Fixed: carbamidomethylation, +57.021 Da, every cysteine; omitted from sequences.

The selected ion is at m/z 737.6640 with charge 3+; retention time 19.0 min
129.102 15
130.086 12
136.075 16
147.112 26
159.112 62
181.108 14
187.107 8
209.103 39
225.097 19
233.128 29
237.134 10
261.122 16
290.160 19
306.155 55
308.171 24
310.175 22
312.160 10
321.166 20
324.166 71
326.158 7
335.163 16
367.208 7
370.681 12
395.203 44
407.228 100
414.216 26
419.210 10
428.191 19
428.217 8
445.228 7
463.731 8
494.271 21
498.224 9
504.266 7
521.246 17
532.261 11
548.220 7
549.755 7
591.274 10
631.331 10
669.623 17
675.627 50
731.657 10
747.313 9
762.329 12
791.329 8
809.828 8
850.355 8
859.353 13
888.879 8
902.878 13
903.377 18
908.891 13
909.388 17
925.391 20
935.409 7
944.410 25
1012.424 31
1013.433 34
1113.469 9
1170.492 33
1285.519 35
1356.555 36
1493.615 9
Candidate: SVHAVHSHADGTSYD(-18.01)EEPYK
Confidence: uncertain
Alternative assignments: SVHAVHSHADGTSYDE(-18.01)EPYK (outside chance); SVHAVHSHADGTSYDEE(-18.01)PYK (outside chance)
Precursor neutral mass: 2209.970 Da
Annotation (top candidate):
m/z 147.112: y1
m/z 310.175: y2
m/z 407.228: y3
m/z 762.329: y6
m/z 925.391: y7
m/z 1012.424: y8
m/z 1113.469: y9
m/z 1170.492: y10
m/z 1285.519: y11
m/z 1356.555: y12
m/z 1493.615: y13
m/z 747.313: y13^2+
m/z 859.353: y15^2+
m/z 908.891: y16^2+
m/z 944.410: y17^2+
m/z 675.627: y18^3+
m/z 187.107: b2
m/z 324.166: b3
m/z 395.203: b4
m/z 494.271: b5
m/z 631.331: b6
m/z 428.217: b8^2+
m/z 463.731: b9^2+
m/z 521.246: b10^2+
m/z 549.755: b11^2+
m/z 902.878: b17^2+
m/z 129.102: y1-H2O
m/z 130.086: y1-NH3
m/z 850.355: y15-H2O^2+
m/z 935.409: y17-H2O^2+
m/z 306.155: b3-H2O
m/z 419.210: b8-H2O^2+
m/z 591.274: b12-H2O^2+
m/z 159.112: a2
m/z 367.208: a4
m/z 731.657: prec-H2O^3+
m/z 181.108: internal-HA-CO
m/z 209.103: internal-HA
m/z 225.097: internal-HS
m/z 233.128: internal-PY-CO
m/z 237.134: internal-VH
m/z 261.122: internal-PY
m/z 308.171: internal-VHA
m/z 445.228: internal-HAVH
m/z 136.075: imm Y
m/z 903.377: b17^2+ isotope
m/z 909.388: y16^2+ isotope
m/z 1013.433: y8 isotope

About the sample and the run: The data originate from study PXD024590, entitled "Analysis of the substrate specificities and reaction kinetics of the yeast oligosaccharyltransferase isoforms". organism=Saccharomyces cerevisiae. Immunopurified OST complexes (Ost4-1D4 tag) digested by FASP with trypsin; for site occupancy, peptides deglycosylated with EndoH; C18 ZipTip desalting; nanoLC C18 on Q Exactive, HCD data-dependent MS/MS (400–2000 m/z for occupancy, 800–2000 m/z for glycoprofiling). Experimental condition: strain: BY4742 derivative; material: purified oligosaccharyltransferase complex; genotype: OST3 complex only (ost6 deletion, OST3 overexpression, OST4-1D4 tag); extract: tryptic peptides, EndoH deglycosylated. Digestion protease: trypsin. Run on Q Exactive, fragmented with HCD.